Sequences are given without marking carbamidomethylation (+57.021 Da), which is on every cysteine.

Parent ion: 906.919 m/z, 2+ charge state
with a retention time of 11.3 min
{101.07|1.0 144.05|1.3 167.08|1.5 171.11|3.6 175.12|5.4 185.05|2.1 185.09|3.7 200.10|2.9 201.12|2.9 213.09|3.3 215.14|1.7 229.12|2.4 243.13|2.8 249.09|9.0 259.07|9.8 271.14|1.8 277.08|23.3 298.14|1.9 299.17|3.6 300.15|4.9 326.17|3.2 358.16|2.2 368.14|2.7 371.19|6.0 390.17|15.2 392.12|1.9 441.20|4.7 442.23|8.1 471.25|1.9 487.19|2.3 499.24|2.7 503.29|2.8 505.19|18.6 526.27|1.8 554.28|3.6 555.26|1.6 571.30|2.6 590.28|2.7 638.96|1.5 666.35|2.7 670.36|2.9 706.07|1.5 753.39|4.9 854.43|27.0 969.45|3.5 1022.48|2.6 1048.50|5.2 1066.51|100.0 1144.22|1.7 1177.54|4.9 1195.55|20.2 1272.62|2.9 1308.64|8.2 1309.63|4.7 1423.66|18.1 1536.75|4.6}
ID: M(ox)ELDLEPDTSYGGTLR
Assignment confidence: 99%
PTMs: oxidation on M1; Bonds covered: 11 of 15; Neutral mass: 1811.823 Da
What each peak is:
{101.07|1.0 [none] 144.05|1.3 [none] 167.08|1.5 [none] 171.11|3.6 [none] 175.12|5.4 [y1] 185.05|2.1 [none] 185.09|3.7 [none] 200.10|2.9 [none] 201.12|2.9 [internal LD-CO] 213.09|3.3 [b2-CH4SO] 215.14|1.7 [internal TL] 229.12|2.4 [internal LD] 243.13|2.8 [internal EL] 249.09|9.0 [a2] 259.07|9.8 [b2-H2O] 271.14|1.8 [none] 277.08|23.3 [b2] 298.14|1.9 [none] 299.17|3.6 [none] 300.15|4.9 [none] 326.17|3.2 [b3-CH4SO] 358.16|2.2 [internal ELD] 368.14|2.7 [none] 371.19|6.0 [none] 390.17|15.2 [b3] 392.12|1.9 [none] 441.20|4.7 [b4-CH4SO] 442.23|8.1 [none] 471.25|1.9 [none] 487.19|2.3 [b4-H2O] 499.24|2.7 [none] 503.29|2.8 [y5] 505.19|18.6 [b4] 526.27|1.8 [none] 554.28|3.6 [b5-CH4SO] 555.26|1.6 [none] 571.30|2.6 [none] 590.28|2.7 [none] 638.96|1.5 [none] 666.35|2.7 [y6] 670.36|2.9 [none] 706.07|1.5 [none] 753.39|4.9 [y7] 854.43|27.0 [y8] 969.45|3.5 [y9] 1022.48|2.6 [none] 1048.50|5.2 [y10-H2O] 1066.51|100.0 [y10] 1144.22|1.7 [none] 1177.54|4.9 [y11-H2O] 1195.55|20.2 [y11] 1272.62|2.9 [none] 1308.64|8.2 [y12] 1309.63|4.7 [none] 1423.66|18.1 [y13] 1536.75|4.6 [y14]}

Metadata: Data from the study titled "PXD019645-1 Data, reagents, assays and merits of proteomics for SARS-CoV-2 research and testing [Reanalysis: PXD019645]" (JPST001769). Digestion was done with trypsin. Acquired on Orbitrap Fusion Lumos.